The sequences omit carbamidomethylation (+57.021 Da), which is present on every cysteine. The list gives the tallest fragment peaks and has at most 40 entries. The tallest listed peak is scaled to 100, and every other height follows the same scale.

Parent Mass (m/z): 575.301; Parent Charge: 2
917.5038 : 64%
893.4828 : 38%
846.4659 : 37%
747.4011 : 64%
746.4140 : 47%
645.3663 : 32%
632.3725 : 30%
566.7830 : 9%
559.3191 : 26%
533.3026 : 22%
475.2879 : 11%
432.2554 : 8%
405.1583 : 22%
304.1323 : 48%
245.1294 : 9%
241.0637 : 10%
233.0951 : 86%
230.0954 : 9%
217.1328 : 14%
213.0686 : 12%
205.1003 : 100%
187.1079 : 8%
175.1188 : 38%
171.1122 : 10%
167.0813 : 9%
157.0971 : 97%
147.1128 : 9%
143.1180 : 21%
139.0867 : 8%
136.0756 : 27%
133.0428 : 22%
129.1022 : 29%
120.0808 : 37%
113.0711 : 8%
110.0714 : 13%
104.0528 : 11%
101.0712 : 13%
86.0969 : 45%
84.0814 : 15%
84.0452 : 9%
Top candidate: TMAVDVTSAVR
Estimated confidence: very strong
Elemental formula: C47H84N14O17S
Intensity explained: 48%
Bond coverage: 7 of 10
Stretches of unproven order: T1-M2, S8-V10
Explained peaks:
y_1 175.1188
y_4 432.2554
y_5 533.3026
y_6 632.3725
y_7 747.4011
y_8 846.4659
y_9 917.5038
b_2 233.0951
b_3 304.1323
a_2 205.1003
parent-NH3++ 566.7830
int(AV-CO) 143.1180
int(AV) 171.1122
imm(M) 104.0528
Likely also present: CPFTGNVSIR (2+), giving b_3 405.1583, y_6 645.3663, y_7 746.4140, y_8 893.4828

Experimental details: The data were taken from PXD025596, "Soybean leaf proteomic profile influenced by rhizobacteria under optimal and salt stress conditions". The biological source of the sample is Glycine max. Sample details: material: leaf; setting: growth chamber, vermiculite; time: 28 days after planting. Enzymatic digestion was performed using trypsin. MS/MS acquired on Q Exactive HF.